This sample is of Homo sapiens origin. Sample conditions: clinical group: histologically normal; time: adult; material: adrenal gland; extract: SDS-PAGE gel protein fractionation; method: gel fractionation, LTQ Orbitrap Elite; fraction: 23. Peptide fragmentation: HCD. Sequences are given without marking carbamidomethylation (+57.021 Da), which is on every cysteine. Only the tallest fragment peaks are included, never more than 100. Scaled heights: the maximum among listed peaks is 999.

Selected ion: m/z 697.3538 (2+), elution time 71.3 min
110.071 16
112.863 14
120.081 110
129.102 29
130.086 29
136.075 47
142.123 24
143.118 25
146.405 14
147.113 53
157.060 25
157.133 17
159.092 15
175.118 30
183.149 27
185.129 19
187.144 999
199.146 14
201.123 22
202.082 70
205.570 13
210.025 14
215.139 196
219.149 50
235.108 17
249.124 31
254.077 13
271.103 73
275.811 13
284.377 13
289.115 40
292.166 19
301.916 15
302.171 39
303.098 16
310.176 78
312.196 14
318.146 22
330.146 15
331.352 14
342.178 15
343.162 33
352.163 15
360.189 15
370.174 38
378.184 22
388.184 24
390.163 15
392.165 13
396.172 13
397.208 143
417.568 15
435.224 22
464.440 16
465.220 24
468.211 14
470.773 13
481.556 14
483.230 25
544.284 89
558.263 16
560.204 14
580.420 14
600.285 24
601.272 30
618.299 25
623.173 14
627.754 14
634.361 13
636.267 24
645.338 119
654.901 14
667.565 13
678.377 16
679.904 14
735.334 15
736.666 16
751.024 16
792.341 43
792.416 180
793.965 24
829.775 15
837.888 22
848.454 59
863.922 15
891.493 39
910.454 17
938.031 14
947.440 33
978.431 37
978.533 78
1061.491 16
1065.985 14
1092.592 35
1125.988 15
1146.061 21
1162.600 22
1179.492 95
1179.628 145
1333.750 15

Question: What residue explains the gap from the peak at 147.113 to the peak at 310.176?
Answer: Observed difference: 163.063. Matching residue: tyrosine (Y). Residue mass: 163.063.

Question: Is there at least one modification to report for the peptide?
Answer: No, there is none to report.

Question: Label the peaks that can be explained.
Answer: 147.11: y1 +K, 310.18: y2 +Y, 397.21: y3 +S, 215.14: b2 +TL, 302.17: b3 +S, 129.10: y1-H2O, 130.09: y1-NH3, 292.17: y2-H2O, 388.18: y6-NH3^2, 187.14: a2, 201.12: internal LS, 202.08: internal SN, 235.11: internal FS, 249.12: internal FT, 271.10: internal SNS-H2O, 289.12: internal SNS, 435.22: internal SVFT, 120.08: immonium F, 136.08: immonium Y

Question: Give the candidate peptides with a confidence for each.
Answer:
1. TLSNSVFTFSYK, probability 99%

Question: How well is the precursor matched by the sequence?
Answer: Error +0.4 ppm vs. calculated m/z 697.3535.

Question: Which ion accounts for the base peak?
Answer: m/z 187.144 is a2: the first 2 residues (TL), charge 1+, minus CO.